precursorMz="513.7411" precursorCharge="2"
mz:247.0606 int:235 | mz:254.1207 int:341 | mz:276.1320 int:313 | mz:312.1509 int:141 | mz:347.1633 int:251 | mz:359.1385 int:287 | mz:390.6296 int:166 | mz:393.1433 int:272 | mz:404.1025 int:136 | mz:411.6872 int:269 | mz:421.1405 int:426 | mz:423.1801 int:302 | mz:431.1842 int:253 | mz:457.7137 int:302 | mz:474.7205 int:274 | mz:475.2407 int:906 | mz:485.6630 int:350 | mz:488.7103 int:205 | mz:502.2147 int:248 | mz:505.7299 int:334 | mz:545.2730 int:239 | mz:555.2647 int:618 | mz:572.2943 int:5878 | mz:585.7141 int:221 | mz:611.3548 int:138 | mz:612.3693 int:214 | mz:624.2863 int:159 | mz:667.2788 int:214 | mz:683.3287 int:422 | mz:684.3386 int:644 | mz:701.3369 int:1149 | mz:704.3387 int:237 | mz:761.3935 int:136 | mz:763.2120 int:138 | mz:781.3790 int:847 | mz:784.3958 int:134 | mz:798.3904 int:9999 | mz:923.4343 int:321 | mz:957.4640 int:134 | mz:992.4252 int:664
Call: NNPEPWNR (prob. 0.99)
Chemical formula: C44H63N15O14
Mass error: -0.2 ppm
Cleavages seen: 4 of 7
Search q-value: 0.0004
Protein: NADH dehydrogenase [ubiquinone] 1 alpha subcomplex subunit 4-like 2 (NDUFA4L2, Q9NRX3)
Location: 54-61
Species: Homo sapiens
Marked peaks:
mz:247.0606 int:235 n/a | mz:254.1207 int:341 n/a | mz:276.1320 int:313 n/a | mz:312.1509 int:141 n/a | mz:347.1633 int:251 n/a | mz:359.1385 int:287 n/a | mz:390.6296 int:166 n/a | mz:393.1433 int:272 n/a | mz:404.1025 int:136 n/a | mz:411.6872 int:269 n/a | mz:421.1405 int:426 n/a | mz:423.1801 int:302 n/a | mz:431.1842 int:253 n/a | mz:457.7137 int:302 n/a | mz:474.7205 int:274 n/a | mz:475.2407 int:906 y3+ | mz:485.6630 int:350 n/a | mz:488.7103 int:205 n/a | mz:502.2147 int:248 n/a | mz:505.7299 int:334 n/a | mz:545.2730 int:239 n/a | mz:555.2647 int:618 y4-NH3+ | mz:572.2943 int:5878 y4+ | mz:585.7141 int:221 n/a | mz:611.3548 int:138 n/a | mz:612.3693 int:214 n/a | mz:624.2863 int:159 n/a | mz:667.2788 int:214 n/a | mz:683.3287 int:422 y5-H2O+ | mz:684.3386 int:644 n/a | mz:701.3369 int:1149 y5+ | mz:704.3387 int:237 n/a | mz:761.3935 int:136 n/a | mz:763.2120 int:138 n/a | mz:781.3790 int:847 n/a | mz:784.3958 int:134 n/a | mz:798.3904 int:9999 y6+ | mz:923.4343 int:321 n/a | mz:957.4640 int:134 n/a | mz:992.4252 int:664 n/a

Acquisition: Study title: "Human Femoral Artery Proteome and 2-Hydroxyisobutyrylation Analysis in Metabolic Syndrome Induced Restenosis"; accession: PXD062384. The specimen is from Homo sapiens. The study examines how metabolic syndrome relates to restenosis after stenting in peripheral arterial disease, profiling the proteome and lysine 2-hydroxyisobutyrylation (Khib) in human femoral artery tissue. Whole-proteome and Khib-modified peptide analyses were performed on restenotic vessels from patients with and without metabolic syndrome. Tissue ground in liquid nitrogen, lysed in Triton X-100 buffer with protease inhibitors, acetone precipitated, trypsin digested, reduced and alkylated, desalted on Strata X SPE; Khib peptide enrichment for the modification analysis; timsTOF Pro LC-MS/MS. Protein cleavage by trypsin. Source instrument: timsTOF Pro. Charge deconvolution was applied to those fragments whose charge was readable.